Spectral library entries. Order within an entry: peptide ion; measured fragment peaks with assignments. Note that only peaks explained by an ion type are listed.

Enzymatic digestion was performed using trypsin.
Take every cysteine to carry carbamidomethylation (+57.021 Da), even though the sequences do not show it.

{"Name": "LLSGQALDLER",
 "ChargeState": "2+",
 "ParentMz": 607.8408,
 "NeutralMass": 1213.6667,
 "mz_array": [1101.585, 988.505, 971.475, 970.494, 901.472, 844.445, 827.431, 716.394, 645.358, 532.272, 417.245, 314.207, 304.161, 273.119, 257.123, 229.118, 227.175, 201.123, 199.180, 175.119, 145.061, 101.071, 86.096, 84.044],
 "intensity_array": [40, 496, 18, 15, 138, 36, 20, 174, 105, 91, 111, 17, 34, 57, 15, 12, 173, 38, 559, 92, 49, 60, 1000, 13],
 "assignment": ["y_10", "y_9", "y_9-NH3", "y_9-H2O", "y_8", "y_7", "y_7-NH3", "y_6", "y_5", "y_4", "y_3", "b_3", "y_2", "int(SGQ)", "int(GQA)", "int(LD)", "b_2", "int(LS)", "a_2", "y_1", "int(SG)", "Imm-Q", "Imm-L/I", "Imm-E-H2O"]}
Estimated probability: 99%

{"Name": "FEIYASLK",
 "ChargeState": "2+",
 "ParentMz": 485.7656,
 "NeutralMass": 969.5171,
 "mz_array": [694.415, 581.329, 418.265, 347.229, 322.139, 277.154, 277.118, 260.197, 249.160, 249.123, 235.107, 207.112, 201.123, 147.113, 136.076, 130.086, 129.102, 120.081, 102.055, 86.096, 84.081, 84.045],
 "intensity_array": [106, 104, 79, 72, 24, 55, 167, 54, 17, 291, 44, 20, 46, 177, 169, 89, 245, 1000, 68, 963, 183, 66],
 "assignment": ["y_6", "y_5", "y_4", "y_3", "int(YAS)", "int(IY)", "b_2", "y_2", "int(IY-CO)", "a_2", "int(YA)", "int(YA-CO)", "y_4-NH3²⁺", "y_1", "Imm-Y", "y_1-NH3", "y_1-H2O", "Imm-F", "Imm-E", "Imm-L/I", "Imm-K-NH3", "Imm-E-H2O"]}
Estimated probability: 99%